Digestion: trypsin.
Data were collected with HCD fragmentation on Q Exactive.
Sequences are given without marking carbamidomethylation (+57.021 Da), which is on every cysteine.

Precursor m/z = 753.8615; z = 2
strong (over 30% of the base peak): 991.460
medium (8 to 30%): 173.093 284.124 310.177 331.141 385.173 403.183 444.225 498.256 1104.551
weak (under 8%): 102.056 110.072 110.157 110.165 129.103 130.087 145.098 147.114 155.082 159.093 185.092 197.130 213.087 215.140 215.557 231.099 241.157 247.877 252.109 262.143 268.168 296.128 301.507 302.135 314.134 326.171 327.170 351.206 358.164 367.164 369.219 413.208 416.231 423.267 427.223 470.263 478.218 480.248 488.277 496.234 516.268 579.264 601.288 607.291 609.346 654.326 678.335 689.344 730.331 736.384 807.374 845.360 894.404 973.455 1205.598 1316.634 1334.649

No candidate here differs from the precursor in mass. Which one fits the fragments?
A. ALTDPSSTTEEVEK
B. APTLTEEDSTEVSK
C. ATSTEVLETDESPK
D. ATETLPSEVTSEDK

D
Matched b and y ion counts: 2 for A, 2 for B, 4 for C and 16 for D.

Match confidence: 99%
Annotated peaks: 102.056 imm. E | 129.103 y1-H2O | 130.087 y1-NH3 | 145.098 a2 | 147.114 y1 | 155.082 b2-H2O | 173.093 b2 | 185.092 PS internal | 197.130 TL-H2O internal | 213.087 TE-H2O internal | 215.140 TL internal | 231.099 TE internal | 262.143 y2 | 284.124 b3-H2O | 302.135 b3 | 314.134 PSE internal | 385.173 b4-H2O | 403.183 b4 | 427.223 LPSE internal | 478.218 y4 | 488.277 a5 | 496.234 y9²⁺ | 498.256 b5-H2O | 516.268 b5 | 579.264 y5 | 601.288 PSEVTS internal | 678.335 y6 | 807.374 y7 | 894.404 y8 | 973.455 y9-H2O | 991.460 y9 | 1104.551 y10 | 1205.598 y11 | 1316.634 y12-H2O | 1334.649 y12